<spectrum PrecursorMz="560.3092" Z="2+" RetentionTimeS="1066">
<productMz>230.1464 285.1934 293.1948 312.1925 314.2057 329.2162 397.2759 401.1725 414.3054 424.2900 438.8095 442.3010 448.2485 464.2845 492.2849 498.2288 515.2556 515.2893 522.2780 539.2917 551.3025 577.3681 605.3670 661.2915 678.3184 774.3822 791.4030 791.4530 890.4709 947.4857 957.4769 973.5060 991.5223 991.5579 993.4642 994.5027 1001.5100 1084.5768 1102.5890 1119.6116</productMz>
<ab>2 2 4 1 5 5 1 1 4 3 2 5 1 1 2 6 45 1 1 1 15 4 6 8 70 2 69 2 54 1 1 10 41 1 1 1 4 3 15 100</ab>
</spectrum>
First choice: KTVIYPNER
Assignment confidence: secure
Modifications: none
Elemental formula: C50H82N14O15
Theoretical neutral mass: 1118.6084 Da
Organism: Caulobacter vibrioides
Observed mass: 1118.604 Da
Residues the ladder does not order: P6-R9
Peaks accounted for: 515.26 [y4], 678.32 [y5], 791.40 [y6], 890.47 [y7], 991.52 [y8], 230.15 [b2], 329.22 [b3], 442.30 [b4], 605.37 [b5], 401.17 [y3-17], 498.23 [y4-17], 661.29 [y5-17], 774.38 [y6-17], 973.51 [y8-18], 312.19 [b3-17], 424.29 [b4-18], 414.31 [a4], 577.37 [a5], 551.30 [parent-18^2], 1119.61 [parent], 314.21 [internal TVI]

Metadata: The sample was taken from Caulobacter vibrioides NA1000. The sample: strain: NA1000; medium: PYE. enzyme=trypsin. Which instrument? timsTOF Pro.